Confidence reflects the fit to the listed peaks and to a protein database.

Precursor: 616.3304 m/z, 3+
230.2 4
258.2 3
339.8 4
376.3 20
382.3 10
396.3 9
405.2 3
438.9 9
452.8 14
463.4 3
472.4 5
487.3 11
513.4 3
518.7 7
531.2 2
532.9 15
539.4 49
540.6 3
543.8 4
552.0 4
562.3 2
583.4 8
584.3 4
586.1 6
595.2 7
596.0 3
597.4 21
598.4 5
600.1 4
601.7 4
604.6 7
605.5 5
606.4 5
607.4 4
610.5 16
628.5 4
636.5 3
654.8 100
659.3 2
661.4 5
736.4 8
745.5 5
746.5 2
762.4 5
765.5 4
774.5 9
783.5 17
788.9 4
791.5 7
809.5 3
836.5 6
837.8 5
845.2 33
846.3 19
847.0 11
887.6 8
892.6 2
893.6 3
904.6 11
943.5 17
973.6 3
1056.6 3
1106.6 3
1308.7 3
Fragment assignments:
- 654.8: b(8)^2+
- 539.4: y(2)
- 597.4: b(7)^2+
- 376.3: y(1)
- 783.5: y(4)
- 943.5: y(5)
- 610.5: precursor-18^3+
- 532.9: b(6)^2+
- 452.8: b(5)^2+
- 487.3: a(2)
- 904.6: b(5)
- 774.5: b(4)-17
- 396.3: b(4)^2+
- 887.6: b(5)-17
- 736.4: b(9)^2+
- 791.5: b(4)
- 661.4: b(3)-17
- 472.4: y(5)^2+
- 765.5: y(4)-18
- 339.8: b(3)^2+
- 258.2: b(2)^2+
- 1308.7: b(8)
- 1056.6: y(6)
- 636.5: y(3)-18
Plausible peptides:
#1 [TMT6plex]-REYLIC[Carbamidomethyl]EDYK[TMT6plex] (high)
PTMs: a TMT 6/10/11-plex tag on the N-terminus, carbamidomethylation on C6 and a TMT 6/10/11-plex tag on K10
Molecular formula: C77[13C]8H133N17[15N]2O24S
Backbone bonds with an ion: 8 of 9
From protein: Mitotic checkpoint serine/threonine-protein kinase BUB1 beta (BUB1B, O60566)
Position in protein: 770-779
Observed mass: 1845.969 Da
Order not shown by the fragments: R1-E2

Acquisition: Biological source: Homo sapiens. Recorded for this sample: run type: fraction series; strain: Jurkat; material: cells; health: T-cell acute lymphoblastic leukemia cell line; time: 4 hours; tmt channels: vehicle (DMSO) x3, ALV1 1 µM, ALV2 1 µM; fraction: 16. The peptides result from digestion with trypsin. Setup: Orbitrap Fusion Lumos, CID. The fragment scans are low resolution (about ±0.5 m/z).